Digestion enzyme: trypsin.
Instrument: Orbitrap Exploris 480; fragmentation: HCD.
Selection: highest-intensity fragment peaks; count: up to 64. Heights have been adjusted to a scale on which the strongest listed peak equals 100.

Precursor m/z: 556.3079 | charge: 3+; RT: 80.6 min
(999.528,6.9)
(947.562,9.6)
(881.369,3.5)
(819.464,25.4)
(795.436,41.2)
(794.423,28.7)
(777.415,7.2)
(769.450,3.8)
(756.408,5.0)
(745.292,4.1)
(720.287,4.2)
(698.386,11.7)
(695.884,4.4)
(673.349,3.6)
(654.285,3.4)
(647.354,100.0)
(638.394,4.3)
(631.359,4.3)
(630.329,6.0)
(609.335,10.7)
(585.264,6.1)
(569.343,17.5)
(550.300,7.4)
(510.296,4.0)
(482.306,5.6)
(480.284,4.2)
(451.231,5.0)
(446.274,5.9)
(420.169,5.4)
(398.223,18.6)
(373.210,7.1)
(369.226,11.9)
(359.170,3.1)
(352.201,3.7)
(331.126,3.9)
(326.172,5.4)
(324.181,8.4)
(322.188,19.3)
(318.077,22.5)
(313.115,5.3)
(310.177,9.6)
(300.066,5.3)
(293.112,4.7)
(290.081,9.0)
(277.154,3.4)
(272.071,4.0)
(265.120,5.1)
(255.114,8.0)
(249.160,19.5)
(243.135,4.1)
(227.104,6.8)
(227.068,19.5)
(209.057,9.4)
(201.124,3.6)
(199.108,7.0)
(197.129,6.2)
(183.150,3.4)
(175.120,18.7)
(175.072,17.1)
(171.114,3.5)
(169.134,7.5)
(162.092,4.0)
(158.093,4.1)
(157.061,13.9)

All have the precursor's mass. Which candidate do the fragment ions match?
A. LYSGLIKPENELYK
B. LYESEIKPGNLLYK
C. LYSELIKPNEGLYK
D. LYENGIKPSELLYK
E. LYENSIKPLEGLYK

E; LYENSIKPLEGLYK.

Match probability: 99%
Peak labels: 249.160 (a_2), 277.154 (b_2), 310.177 (y_2), 480.284 (y_4), 550.300 (prec-H2O^3), 609.335 (y_5), 631.359 (y_11^2), 695.884 (y_12^2), 777.415 (y_13^2), 819.464 (y_7), 947.562 (y_8)
Another precursor seems to contribute: LGFPESLPPR, 2+, precursor 556.81. Ions: 171.114 (b_2), 175.120 (y_1), 369.226 (y_3), 482.306 (y_4), 569.343 (y_5), 698.386 (y_6), 795.436 (y_7), 999.528 (y_9)